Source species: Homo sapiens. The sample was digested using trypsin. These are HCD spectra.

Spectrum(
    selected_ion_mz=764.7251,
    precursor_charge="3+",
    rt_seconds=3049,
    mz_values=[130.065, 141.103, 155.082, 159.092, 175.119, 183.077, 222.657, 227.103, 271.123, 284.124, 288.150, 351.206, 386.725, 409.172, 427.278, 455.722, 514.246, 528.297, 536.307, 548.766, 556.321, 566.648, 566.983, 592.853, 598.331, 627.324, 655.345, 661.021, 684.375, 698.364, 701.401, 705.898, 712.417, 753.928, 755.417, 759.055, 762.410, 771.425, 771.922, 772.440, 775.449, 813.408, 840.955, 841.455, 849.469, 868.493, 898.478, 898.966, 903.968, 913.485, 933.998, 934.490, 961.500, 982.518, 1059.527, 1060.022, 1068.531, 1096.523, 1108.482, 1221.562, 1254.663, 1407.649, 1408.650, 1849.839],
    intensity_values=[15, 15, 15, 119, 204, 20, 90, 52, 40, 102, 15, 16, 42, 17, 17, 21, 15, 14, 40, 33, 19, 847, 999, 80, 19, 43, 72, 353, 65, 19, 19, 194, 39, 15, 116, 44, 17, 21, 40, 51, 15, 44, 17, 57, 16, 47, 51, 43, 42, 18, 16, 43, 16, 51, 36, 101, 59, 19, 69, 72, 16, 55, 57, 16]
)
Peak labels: 175.119 y1 +R, 222.657 y3++ +LR, 701.401 y5 +QE, 351.206 y5++, 772.440 y6 +A, 386.725 y6++, 536.307 y8++ +WI, 592.853 y9++ +I, 705.898 y11++ +PE, 849.469 y13++ +MR, 661.021 y16+++ +PAD, 183.077 b2 +[-17.0265]-QA, 409.172 b4 +EP, 1108.482 b10, 1221.562 b11 +I, 1407.649 b12 +W, 1059.527 b18++, 427.278 y3-NH3, 556.321 y4-NH3, 684.375 y5-NH3, 755.417 y6-NH3, 868.493 y7-NH3, 840.955 y13-NH3++, 898.478 y14-NH3++, 933.998 y15-NH3++, 982.518 y16-NH3++, 155.082 a2, 284.124 a3, 759.055 prec-NH3+++, 514.246 int. MRPE, 159.092 imm(W), 1408.650 b12 iso1
Putative IDs:
1) [-17.0265]-QAEPADMRPEIWIAQELRR | almost certain
Mods: cyclisation to pyroglutamate on the N-terminus | Molecular formula: C100H158N30O30S | Theoretical neutral mass: 2291.1481 Da | Precursor mass error: +2.3 ppm | Intensity explained: 43% | Stretches of unproven order: Q1-A2, A5-D6, M7-R8, P9-E10, Q15-E16, L17-R18